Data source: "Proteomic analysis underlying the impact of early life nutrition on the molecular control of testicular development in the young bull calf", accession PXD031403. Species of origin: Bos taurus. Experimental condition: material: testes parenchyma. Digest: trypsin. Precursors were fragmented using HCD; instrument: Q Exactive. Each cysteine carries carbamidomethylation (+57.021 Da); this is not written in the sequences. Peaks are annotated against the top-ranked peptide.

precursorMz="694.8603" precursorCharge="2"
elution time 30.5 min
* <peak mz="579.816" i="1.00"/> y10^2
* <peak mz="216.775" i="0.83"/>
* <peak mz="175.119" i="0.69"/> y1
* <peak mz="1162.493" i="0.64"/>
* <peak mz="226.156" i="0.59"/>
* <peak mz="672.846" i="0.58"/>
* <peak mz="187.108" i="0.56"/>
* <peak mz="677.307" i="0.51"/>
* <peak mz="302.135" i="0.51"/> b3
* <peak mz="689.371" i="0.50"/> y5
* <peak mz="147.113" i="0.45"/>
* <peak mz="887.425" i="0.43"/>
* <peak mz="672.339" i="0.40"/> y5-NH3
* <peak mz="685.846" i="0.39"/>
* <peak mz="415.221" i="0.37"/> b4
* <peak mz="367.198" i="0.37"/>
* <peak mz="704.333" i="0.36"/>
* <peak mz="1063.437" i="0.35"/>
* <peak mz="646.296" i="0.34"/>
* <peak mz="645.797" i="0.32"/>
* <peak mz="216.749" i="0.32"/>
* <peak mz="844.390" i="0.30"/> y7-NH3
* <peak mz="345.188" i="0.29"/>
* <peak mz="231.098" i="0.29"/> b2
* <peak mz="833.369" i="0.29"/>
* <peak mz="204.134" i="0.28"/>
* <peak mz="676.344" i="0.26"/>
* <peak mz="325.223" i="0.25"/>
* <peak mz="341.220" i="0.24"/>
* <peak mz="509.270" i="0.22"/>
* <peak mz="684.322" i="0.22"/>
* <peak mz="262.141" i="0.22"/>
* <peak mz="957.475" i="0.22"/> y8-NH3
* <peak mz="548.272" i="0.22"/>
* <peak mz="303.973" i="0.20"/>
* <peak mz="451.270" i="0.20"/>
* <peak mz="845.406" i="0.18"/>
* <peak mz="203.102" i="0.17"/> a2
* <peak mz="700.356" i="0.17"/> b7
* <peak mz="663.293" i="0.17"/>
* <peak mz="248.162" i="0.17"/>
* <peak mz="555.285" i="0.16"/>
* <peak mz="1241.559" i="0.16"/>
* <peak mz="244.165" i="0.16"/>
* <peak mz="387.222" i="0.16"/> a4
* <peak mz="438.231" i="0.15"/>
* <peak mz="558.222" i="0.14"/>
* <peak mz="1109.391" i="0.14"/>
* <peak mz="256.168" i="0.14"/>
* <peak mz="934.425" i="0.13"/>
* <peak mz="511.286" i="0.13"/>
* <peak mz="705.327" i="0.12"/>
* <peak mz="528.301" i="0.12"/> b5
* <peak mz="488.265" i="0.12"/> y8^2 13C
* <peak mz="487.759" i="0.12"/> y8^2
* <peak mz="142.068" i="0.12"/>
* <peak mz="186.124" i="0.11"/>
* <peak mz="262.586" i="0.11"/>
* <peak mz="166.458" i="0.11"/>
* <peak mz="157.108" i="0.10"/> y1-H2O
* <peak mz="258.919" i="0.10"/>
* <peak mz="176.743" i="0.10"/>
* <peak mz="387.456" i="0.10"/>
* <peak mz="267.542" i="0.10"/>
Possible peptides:
  TEALLGDEQTRR (confidence 99%)
Chemical formula: C56H97N19O22 | Monoisotopic mass: 1387.7056 Da | Cleavages seen: 6 of 11 | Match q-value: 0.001 | Protein match: Ribosome binding protein 1 (RRBP1, F1MDC1) | Protein's organism: Bos taurus | Precursor neutral mass: 1387.706 Da